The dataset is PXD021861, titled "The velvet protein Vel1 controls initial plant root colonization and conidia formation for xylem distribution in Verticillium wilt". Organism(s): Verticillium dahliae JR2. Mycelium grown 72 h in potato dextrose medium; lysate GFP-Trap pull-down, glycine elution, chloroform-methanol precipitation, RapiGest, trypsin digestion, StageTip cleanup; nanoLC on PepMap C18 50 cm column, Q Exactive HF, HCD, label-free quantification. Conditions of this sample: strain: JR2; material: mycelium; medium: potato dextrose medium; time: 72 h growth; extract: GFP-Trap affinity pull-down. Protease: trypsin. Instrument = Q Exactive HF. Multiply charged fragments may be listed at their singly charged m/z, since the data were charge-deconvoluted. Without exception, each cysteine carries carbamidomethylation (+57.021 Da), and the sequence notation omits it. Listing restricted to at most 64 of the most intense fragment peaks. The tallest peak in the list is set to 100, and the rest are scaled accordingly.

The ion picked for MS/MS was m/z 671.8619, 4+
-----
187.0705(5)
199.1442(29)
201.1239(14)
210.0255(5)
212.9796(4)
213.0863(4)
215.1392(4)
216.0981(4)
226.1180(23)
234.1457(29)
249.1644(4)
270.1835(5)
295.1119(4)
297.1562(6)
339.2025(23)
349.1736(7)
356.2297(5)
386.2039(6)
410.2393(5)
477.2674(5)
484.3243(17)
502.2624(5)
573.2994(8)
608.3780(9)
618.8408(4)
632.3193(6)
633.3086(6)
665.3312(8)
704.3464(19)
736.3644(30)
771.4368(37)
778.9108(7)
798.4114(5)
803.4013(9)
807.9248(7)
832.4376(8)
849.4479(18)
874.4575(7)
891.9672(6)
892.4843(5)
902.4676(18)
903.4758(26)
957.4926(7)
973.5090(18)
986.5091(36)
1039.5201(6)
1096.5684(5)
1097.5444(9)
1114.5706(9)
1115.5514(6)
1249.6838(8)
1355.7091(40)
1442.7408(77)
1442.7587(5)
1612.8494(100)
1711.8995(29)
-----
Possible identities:
  VVAPQLYMAVGISGAIQHLAGMKDSK	0.99
Precursor mass error: -0.2 ppm
Matched intensity: 81%
Neutral mass: 2683.418 Da
Ions assigned:
199.14  b2
201.12  IS internal
216.10  SGA internal
226.12  PQ internal
234.15  y2
270.18  b3
295.11  YM internal
297.16  APQ internal
339.20  PQL internal
349.17  y3
410.24  APQL internal
477.27  y4
502.26  PQLY internal
608.38  b6
633.31  PQLYM internal
665.33  y6
704.35  PQLYMA internal
736.36  y7
771.44  b7
798.41  y16-NH3^2+
832.44  y8-NH3
849.45  y8
891.97  y18^2+
902.47  b8
957.49  y19^2+
973.51  b9
986.51  y9
1096.57  y10-H2O
1097.54  y10-NH3
1114.57  y10
1355.71  y13
1442.74  y14
1612.85  y16
1711.90  y17